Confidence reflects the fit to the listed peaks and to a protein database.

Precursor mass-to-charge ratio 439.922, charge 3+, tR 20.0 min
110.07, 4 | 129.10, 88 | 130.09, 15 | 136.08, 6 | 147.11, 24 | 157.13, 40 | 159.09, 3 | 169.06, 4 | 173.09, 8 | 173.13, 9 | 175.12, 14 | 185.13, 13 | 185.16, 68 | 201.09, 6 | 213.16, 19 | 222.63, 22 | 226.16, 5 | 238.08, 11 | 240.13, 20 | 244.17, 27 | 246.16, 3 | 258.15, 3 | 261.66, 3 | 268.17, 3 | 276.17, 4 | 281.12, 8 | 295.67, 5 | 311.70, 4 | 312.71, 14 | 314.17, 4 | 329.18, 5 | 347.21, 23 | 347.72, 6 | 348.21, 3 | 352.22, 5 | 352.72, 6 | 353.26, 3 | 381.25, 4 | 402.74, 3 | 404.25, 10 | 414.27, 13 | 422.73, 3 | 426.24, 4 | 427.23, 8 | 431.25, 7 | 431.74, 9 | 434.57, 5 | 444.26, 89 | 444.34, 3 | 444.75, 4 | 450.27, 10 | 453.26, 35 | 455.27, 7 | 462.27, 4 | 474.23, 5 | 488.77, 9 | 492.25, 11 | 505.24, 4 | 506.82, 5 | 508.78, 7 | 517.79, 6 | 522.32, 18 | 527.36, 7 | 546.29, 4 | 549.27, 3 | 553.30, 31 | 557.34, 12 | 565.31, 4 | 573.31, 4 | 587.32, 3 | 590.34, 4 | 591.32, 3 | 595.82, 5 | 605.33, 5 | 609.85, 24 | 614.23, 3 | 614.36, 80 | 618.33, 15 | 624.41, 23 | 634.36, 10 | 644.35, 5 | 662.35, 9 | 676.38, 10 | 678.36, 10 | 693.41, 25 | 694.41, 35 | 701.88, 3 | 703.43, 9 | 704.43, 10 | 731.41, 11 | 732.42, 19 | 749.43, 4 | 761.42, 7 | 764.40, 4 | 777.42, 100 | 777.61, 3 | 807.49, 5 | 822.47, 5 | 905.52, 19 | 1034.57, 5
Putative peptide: VLAEKYGLPTAR
Assignment confidence: very high, 99%
Mods: none
Chemical formula: C60H100N16O17
Backbone bonds with an ion: 10 of 11
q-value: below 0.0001
Protein: tRNA-specific 2-thiouridylase MnmA (mnmA, B2UPK4)
Precursor neutral mass: 1316.744 Da
Residues the ladder does not order: P9-T10
Labelled peaks:
777.42: y7
444.26: y4
614.36: y6
185.16: a2
453.26: y8^2
553.30: y10^2
609.85: y11^2
222.63: y4^2
240.13: int. EK-18
213.16: b2
905.52: y8
175.12: y1
557.34: y5
492.25: int. AEKY
427.23: y4-17
173.09: int. TA
761.42: b7
508.78: y9-18^2
517.79: y9^2
136.08: Imm-Y
201.09: int. AE
1034.57: y9
329.18: int. AEK
444.75: y8-17^2
314.17: int. LAE
462.27: int. KYGL
426.24: y4-18
258.15: int. EK
246.16: y2
268.17: int. GLP

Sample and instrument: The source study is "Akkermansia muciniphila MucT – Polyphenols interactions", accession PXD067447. The sample was prepared from Akkermansia muciniphila ATCC BAA-835. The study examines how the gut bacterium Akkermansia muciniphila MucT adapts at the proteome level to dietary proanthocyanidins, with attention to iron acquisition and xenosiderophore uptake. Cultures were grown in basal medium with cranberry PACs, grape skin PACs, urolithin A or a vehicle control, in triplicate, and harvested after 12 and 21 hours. Experimental condition: strain: MucT (ATCC BAA-835); material: cells; medium: basal medium; treatment: vehicle control; time: 21 h. The proteins had been digested by trypsin. Fragment spectra were generated by HCD and measured on Orbitrap Exploris 480.